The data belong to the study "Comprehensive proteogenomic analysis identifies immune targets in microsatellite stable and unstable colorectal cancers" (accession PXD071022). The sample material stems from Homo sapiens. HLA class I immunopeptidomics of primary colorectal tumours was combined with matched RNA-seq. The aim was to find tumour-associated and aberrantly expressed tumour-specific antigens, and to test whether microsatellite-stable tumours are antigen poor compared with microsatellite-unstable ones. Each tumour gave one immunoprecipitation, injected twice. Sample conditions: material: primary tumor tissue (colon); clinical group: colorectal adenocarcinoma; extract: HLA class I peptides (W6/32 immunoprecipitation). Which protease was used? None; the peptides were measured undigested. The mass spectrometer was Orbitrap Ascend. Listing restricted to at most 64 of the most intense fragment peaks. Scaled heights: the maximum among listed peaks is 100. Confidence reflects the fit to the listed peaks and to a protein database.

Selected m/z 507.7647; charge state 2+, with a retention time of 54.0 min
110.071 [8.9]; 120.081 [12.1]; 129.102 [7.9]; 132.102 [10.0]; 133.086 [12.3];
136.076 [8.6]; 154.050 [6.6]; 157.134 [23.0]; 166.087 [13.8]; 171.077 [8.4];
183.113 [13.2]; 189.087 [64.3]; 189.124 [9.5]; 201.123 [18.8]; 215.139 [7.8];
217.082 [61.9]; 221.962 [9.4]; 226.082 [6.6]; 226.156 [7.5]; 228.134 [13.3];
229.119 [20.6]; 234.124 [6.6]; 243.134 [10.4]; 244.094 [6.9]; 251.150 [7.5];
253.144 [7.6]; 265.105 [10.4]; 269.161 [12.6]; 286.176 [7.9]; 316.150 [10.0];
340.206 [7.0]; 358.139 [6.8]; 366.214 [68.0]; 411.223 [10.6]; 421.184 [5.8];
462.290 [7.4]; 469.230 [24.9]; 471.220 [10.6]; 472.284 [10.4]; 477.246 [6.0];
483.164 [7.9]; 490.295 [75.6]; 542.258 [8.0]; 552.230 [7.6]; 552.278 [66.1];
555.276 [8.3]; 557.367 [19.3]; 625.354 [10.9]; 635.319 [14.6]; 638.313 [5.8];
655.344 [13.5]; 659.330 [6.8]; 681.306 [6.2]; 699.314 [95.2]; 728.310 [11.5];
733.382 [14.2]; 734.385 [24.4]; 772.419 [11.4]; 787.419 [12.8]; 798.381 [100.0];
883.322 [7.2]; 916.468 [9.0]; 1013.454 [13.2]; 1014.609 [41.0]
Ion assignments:
m/z 132.10: y1
m/z 772.42: y7
m/z 471.22: b4
m/z 542.26: b5
m/z 655.34: b6
m/z 228.13: y2-H2O
m/z 229.12: y2-NH3
m/z 226.08: b2-NH3
m/z 638.31: b6-NH3
Rank 1: NQVEALNNL
Certainty: fairly confident
Mods: none; Calculated mass: 1013.5142 Da; Intensity explained: 9%; Bonds covered: 5 of 8; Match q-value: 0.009; Residues the ladder does not order: N1-Q2, V3-E4
Probably co-isolated: SEVM[Oxidation]GEPHL/2 at m/z 507.73, with b2 217.08, y2 269.16, b3 316.15, y3 366.21, y5 552.28, y6 699.31, y7 798.38